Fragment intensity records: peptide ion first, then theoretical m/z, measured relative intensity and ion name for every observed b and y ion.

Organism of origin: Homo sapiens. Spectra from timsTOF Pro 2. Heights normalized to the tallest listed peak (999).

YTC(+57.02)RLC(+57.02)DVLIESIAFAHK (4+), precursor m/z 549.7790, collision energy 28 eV
425.149   331 = b3
485.199   528 = b7²⁺
502.277   560 = y4
534.734   643 = b8²⁺
573.314   744 = y5
591.276   706 = b9²⁺
614.358   681 = y11²⁺
686.398   375 = y6
694.334   490 = b5
773.430   414 = y7
854.365   331 = b6
902.473   999 = y8
969.392   420 = b7
1015.557   375 = y9
1068.460   382 = b8
1181.544   274 = b9

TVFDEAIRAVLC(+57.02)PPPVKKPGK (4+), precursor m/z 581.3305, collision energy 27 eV
348.192   578 = b3
429.282   319 = y4
474.305   764 = y9²⁺
610.863   481 = y11²⁺
688.356   746 = b12²⁺
695.916   999 = y13²⁺
850.551   180 = y8
947.604   156 = y9
988.062   614 = y18²⁺
1102.589   518 = b10

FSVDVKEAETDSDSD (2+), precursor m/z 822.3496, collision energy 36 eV
235.108   651 = b2
334.176   703 = b3
423.136   659 = y4
449.203   947 = b4
538.163   955 = y5
548.271   880 = b5
639.210   999 = y6
676.366   348 = b6
768.253   784 = y7
805.409   592 = b7
839.290   400 = y8
876.446   474 = b8
968.333   281 = y9
1005.489   355 = b9
1096.428   259 = y10
1106.536   696 = b10
1221.563   407 = b11
1308.595   637 = b12
1310.523   896 = y12
1409.591   370 = y13
1423.622   503 = b13
1496.623   222 = y14

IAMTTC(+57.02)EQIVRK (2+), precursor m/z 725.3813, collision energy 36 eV
303.214   648 = y2
402.282   944 = y3
417.217   476 = b4
515.366   999 = y4
643.425   507 = y5
772.468   570 = y6
932.498   523 = y7
935.396   507 = b8
1033.546   710 = y8
1048.480   531 = b9
1134.594   710 = y9
1147.549   663 = b10
1265.634   578 = y10
1336.671   429 = y11

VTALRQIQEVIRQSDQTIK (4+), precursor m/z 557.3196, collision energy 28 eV
455.777   859 = b8²⁺
489.303   578 = y4
541.346   503 = b5
658.862   999 = y11²⁺
669.404   512 = b6
691.362   801 = y6
722.891   818 = y12²⁺
819.421   949 = y7
933.513   669 = b16²⁺
975.522   850 = y8

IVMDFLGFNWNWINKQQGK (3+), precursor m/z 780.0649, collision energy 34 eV
332.193   471 = y3
351.698   816 = y6²⁺
408.240   230 = y7²⁺
459.227   528 = b4
460.251   408 = y4
501.280   565 = y8²⁺
558.301   539 = y9²⁺
606.296   727 = b5
702.389   324 = y6
708.363   601 = y11²⁺
719.380   450 = b6
776.401   492 = b7
781.897   424 = y12²⁺
810.408   539 = y13²⁺
815.473   371 = y7
866.950   382 = y14²⁺
939.972   575 = b15²⁺
940.484   654 = y15²⁺
997.997   596 = y16²⁺
1001.553   466 = y8
1037.512   450 = b9
1063.517   999 = y17²⁺
1113.052   486 = y18²⁺
1115.596   534 = y9
1301.675   445 = y10
1337.635   277 = b11
1415.718   387 = y11

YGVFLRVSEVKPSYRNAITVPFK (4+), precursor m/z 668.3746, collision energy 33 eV
294.181   234 = y2
320.160   324 = b3
368.711   494 = b6²⁺
391.234   384 = y3
490.302   197 = y4
575.816   391 = b10²⁺
591.350   224 = y5
648.359   665 = y11²⁺
696.885   999 = y12²⁺
775.471   127 = y7
918.504   107 = y16²⁺
922.515   481 = b8
1045.615   157 = y9
1046.089   210 = y18²⁺
1051.557   297 = b9
1091.094   207 = b19²⁺
1140.629   294 = b20²⁺
1150.625   287 = b10
1278.720   174 = b11

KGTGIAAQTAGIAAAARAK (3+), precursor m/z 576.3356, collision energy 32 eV
294.185   378 = y6²⁺
300.179   447 = b7²⁺
329.703   873 = y7²⁺
344.193   232 = b4
374.251   223 = y3
414.732   581 = b9²⁺
414.756   364 = y9²⁺
445.288   343 = y4
450.275   478 = y10²⁺
457.277   300 = b5
478.762   361 = b11²⁺
500.799   292 = y11²⁺
516.325   495 = y5
528.314   209 = b6
535.304   300 = b12²⁺
564.828   298 = y12²⁺
570.822   418 = b13²⁺
587.362   616 = y6
599.351   309 = b7
600.346   312 = y13²⁺
606.341   238 = b14²⁺
635.865   229 = y14²⁺
658.399   999 = y7
727.410   229 = b8
771.484   378 = y8
799.952   315 = y18²⁺
828.457   323 = b9
828.505   659 = y9
899.495   343 = b10
899.542   132 = y10
956.516   736 = b11
1000.590   192 = y11
1069.600   309 = b12
1140.637   29 = b13
1199.686   212 = y13

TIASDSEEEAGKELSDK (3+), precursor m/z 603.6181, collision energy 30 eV
373.208   344 = b4
591.298   300 = y5
617.794   448 = y11²⁺
661.310   296 = y12²⁺
718.823   465 = y13²⁺
719.393   307 = y6
762.339   599 = y14²⁺
776.415   217 = y7
797.858   999 = y15²⁺
847.452   472 = y8
854.400   355 = y16²⁺
976.495   258 = y9
1105.537   200 = y10
1234.580   307 = y11
1321.612   214 = y12

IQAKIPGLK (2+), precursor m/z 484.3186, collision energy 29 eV
242.150   152 = b2
260.197   148 = y2
313.187   114 = b3
317.218   141 = y3
414.271   999 = y4
441.282   209 = b4
527.355   140 = y5
554.366   295 = b5
655.450   245 = y6
708.440   146 = b7
726.487   378 = y7
821.524   83 = b8
854.546   264 = y8

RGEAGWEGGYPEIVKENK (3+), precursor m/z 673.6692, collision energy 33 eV
261.156   332 = y2
329.159   522 = b6²⁺
343.172   264 = b3
390.198   301 = y3
414.210   246 = b4
422.191   314 = b8²⁺
450.702   498 = b9²⁺
471.231   314 = b5
478.774   999 = y8²⁺
518.293   455 = y4
560.306   504 = y9²⁺
617.327   298 = y11²⁺
617.362   184 = y5
657.310   522 = b6
681.849   430 = y12²⁺
730.446   105 = y6
774.888   74 = y13²⁺
786.353   188 = b7
843.374   194 = b8
859.488   261 = y7
879.926   357 = b16²⁺
900.396   443 = b9
956.541   808 = y8
1063.459   480 = b10
1233.647   114 = y11
1289.555   252 = b12
1362.690   184 = y12
1501.707   105 = b14

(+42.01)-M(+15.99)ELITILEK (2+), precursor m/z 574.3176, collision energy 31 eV
276.155   295 = y2
319.096   608 = b2
389.239   151 = y3
432.180   376 = b3
502.324   229 = y4
545.264   258 = b4
603.371   519 = y5
646.312   356 = b5
716.455   304 = y6
829.539   261 = y7
958.582   999 = y8

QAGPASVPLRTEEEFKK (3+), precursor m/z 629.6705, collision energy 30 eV
425.214   751 = b5
551.319   999 = y4
809.404   646 = y6
815.944   934 = y14²⁺
844.454   797 = y15²⁺
870.949   823 = b16²⁺
879.973   464 = y16²⁺